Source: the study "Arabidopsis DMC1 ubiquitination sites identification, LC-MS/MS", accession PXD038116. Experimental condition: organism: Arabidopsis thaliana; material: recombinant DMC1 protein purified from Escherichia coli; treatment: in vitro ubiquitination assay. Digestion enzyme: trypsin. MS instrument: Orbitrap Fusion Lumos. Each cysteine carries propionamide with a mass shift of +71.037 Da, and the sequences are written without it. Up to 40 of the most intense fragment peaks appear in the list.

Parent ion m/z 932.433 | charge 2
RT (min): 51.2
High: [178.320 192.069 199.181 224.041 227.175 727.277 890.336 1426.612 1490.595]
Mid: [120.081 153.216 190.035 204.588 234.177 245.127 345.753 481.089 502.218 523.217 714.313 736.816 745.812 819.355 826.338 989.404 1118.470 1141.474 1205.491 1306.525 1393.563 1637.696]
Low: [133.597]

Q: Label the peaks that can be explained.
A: y4 at 523.22, y6 +GM[Oxidation] at 727.28, y7 +Y at 890.34, y8 +V at 989.40, y9 +E at 1118.47, y10 +S at 1205.49, y11 +T at 1306.53, y12 +S at 1393.56, y13 +P at 1490.60, y13²⁺ at 745.81, y14 +F at 1637.70, y14²⁺ at 819.36, b2 +II at 227.18, y7-CH4SO at 826.34, y13-CH4SO at 1426.61, y13-H2O²⁺ at 736.82, a2 at 199.18, internal-FP at 245.13, internal-PSTSE at 502.22, immonium F at 120.08

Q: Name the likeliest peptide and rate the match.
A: IIFPSTSEVYGM[Oxidation]CSDK - 0.99

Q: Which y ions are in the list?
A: y4, y6, y7, y8, y9, y10, y11, y12, y13 and y14.

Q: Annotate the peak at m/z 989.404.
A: The m/z 989.404 peak is y8, meaning the last 8 residues (VYGMCSDK), charge 1+.